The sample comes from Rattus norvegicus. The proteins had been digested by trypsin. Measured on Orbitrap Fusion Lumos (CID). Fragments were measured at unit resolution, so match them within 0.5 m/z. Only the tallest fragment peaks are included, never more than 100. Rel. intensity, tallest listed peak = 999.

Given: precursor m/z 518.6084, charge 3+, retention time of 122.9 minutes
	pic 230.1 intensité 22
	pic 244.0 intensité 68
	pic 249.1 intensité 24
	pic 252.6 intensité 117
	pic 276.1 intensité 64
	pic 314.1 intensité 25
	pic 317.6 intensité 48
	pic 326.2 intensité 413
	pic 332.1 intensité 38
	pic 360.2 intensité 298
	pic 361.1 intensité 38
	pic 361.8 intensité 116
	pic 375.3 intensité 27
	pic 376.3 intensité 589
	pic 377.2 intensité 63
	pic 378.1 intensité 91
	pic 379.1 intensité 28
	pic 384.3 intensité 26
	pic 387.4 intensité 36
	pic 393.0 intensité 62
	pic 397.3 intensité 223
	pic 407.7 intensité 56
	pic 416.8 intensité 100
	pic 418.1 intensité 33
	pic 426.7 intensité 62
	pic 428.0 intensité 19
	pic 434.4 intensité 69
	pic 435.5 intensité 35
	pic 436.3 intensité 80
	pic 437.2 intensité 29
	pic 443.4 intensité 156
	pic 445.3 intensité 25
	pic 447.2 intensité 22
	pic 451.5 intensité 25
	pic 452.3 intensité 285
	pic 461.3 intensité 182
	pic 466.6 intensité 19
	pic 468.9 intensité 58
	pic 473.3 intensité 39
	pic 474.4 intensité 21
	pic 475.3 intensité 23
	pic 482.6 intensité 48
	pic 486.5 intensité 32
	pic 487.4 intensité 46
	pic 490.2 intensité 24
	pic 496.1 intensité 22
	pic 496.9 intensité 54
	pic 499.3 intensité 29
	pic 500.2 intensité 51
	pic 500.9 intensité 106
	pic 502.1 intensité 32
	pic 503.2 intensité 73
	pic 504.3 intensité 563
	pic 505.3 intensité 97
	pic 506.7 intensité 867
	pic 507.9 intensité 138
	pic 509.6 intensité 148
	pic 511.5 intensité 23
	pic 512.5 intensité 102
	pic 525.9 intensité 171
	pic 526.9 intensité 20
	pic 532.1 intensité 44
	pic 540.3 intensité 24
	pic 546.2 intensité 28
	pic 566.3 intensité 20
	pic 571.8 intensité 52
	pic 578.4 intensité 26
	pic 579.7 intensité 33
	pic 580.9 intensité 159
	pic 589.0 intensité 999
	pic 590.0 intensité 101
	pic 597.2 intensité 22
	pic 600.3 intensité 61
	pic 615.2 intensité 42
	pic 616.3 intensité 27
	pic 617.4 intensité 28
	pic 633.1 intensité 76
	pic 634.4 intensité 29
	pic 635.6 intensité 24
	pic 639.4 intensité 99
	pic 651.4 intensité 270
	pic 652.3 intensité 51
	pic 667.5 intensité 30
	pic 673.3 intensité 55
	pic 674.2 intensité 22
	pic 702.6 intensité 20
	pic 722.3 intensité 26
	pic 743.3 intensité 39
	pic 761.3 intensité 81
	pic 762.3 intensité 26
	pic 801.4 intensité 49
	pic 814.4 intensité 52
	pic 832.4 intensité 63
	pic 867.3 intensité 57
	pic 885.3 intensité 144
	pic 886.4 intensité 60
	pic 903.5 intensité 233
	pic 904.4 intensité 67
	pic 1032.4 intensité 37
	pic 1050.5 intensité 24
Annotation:
a2: 249.1
y2++: 252.6
y3++: 326.2
b3-H2O: 360.2
b3-H2O M+1: 361.1
y4++: 361.8
y1: 376.3
y1 M+1: 377.2
b3: 378.1
b3 M+1: 379.1
y5++: 397.3
b8++: 416.8
b9-H2O++: 443.4
b9++: 452.3
y6++: 461.3
b4: 475.3
y2: 504.3
y2 M+1: 505.3
b10++: 525.9
b11-H2O++: 580.9
y9++: 589.0
y10++: 639.4
y3: 651.4
y3 M+1: 652.3
b7: 761.3
b7 M+1: 762.3
b8: 832.4
b9-H2O: 885.3
b9-H2O M+1: 886.4
b9: 903.5
b9 M+1: 904.4
b10: 1050.5
Candidate sequences:
- EFTPSAQAAFQK[+229.1629], secure
PTMs: a TMT 6/10/11-plex tag on K12 | Formula: C68[13C]4H109N16[15N]O21 | Theoretical neutral mass: 1552.8088 Da | Intensity explained: 60% | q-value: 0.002 | Precursor neutral mass: 1552.803 Da | Stretches of unproven order: E1-F2, S5-A6